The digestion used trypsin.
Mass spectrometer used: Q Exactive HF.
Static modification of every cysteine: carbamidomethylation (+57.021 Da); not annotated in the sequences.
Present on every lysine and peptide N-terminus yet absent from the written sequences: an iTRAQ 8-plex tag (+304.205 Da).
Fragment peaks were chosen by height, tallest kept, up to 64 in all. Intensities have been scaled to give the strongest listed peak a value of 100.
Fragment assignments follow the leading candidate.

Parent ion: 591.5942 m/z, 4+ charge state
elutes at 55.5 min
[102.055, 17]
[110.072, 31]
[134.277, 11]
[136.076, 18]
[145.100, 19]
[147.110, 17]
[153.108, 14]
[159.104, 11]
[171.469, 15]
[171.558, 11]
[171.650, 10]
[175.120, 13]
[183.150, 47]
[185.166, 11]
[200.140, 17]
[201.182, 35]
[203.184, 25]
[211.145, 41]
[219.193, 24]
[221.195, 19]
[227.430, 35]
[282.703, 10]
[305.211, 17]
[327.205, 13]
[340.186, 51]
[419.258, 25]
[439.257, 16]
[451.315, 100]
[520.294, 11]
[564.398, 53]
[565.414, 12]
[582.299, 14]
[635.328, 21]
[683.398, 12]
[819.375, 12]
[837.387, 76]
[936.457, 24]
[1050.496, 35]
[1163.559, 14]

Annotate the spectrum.
451.32 [y1 +K] | 564.40 [y2 +I] | 282.70 [y2(2+)] | 419.26 [b1 +N] | 520.29 [b2 +T] | 635.33 [b3 +D] | 837.39 [b5 +SD] | 936.46 [b6 +V] | 1050.50 [b7 +N] | 819.38 [b5-H2O] | 340.19 [internal-PLE] | 439.26 [internal-VPLE] | 102.06 [Imm-E] | 305.21 [cleaved tag]

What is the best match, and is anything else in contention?
NTDSDVNLVVPLEVIK (99%)

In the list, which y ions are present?
y1 and y2.